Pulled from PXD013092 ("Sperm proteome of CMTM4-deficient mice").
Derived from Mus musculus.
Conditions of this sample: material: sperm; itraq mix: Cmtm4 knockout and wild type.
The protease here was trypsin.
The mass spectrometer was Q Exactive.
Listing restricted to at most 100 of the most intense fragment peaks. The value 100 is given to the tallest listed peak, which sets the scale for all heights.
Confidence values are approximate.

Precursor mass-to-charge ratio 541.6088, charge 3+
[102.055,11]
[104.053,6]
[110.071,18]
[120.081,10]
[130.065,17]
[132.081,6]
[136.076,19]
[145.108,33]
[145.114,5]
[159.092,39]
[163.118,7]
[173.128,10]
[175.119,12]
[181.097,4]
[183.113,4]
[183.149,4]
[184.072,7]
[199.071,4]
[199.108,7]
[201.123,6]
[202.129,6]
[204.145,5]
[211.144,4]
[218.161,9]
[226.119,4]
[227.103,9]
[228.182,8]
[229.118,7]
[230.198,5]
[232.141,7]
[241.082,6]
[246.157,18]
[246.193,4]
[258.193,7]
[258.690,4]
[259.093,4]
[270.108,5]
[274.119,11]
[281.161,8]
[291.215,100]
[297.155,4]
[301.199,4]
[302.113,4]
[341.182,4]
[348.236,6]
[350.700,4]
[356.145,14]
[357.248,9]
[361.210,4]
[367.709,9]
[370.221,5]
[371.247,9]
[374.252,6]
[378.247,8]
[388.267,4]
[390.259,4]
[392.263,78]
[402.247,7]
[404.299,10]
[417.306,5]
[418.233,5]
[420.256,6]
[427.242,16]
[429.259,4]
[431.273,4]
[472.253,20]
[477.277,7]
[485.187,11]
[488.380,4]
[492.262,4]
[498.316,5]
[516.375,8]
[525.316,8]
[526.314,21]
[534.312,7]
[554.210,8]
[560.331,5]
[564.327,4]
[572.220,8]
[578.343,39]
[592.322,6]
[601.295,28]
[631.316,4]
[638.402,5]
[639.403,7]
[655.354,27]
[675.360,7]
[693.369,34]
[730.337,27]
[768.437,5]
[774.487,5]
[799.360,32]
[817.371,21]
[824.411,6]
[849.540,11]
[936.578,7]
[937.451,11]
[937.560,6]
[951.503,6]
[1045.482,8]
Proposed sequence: [iTRAQ4plex]-TPEEESIDWTK[iTRAQ4plex] (prob. 0.99)
Mods: an iTRAQ 4-plex tag on the N-terminus and an iTRAQ 4-plex tag on K11 | Formula: C66[13C]6H111N15[15N]2O25 | Calculated monoisotopic mass: 1621.8079 Da | Intensity explained: 56% | From protein: Vesicular integral-membrane protein VIP36 (Lman2, Q9DBH5) | Protein positions: 283-293 | Neutral mass: 1621.805 Da
Labelled peaks: 102.055 = immonium E | 145.108 = intact tag | 159.092 = immonium W | 173.128 = int(SI-CO) | 183.113 = int(SI-H2O) | 199.108 = int(PE-CO) | 201.123 = int(SI) | 218.161 = a_1 | 227.103 = int(PE) | 229.118 = int(ID) | 241.082 = int(EE-H2O) | 246.157 = b_1 | 259.093 = int(EE) | 274.119 = int(DW-CO) | 281.161 = y_3-NH3(2+) | 291.215 = y_1 | 302.113 = int(DW) | 356.145 = int(PEE) | 374.252 = y_2-H2O | 392.263 = y_2 | 472.253 = b_3 | 485.187 = int(PEEE) | 560.331 = y_3-H2O | 572.220 = int(PEEES) | 578.343 = y_3 | 601.295 = b_4 | 675.360 = y_4-H2O | 693.369 = y_4 | 730.337 = b_5 | 799.360 = b_6-H2O | 817.371 = b_6 | 1045.482 = b_8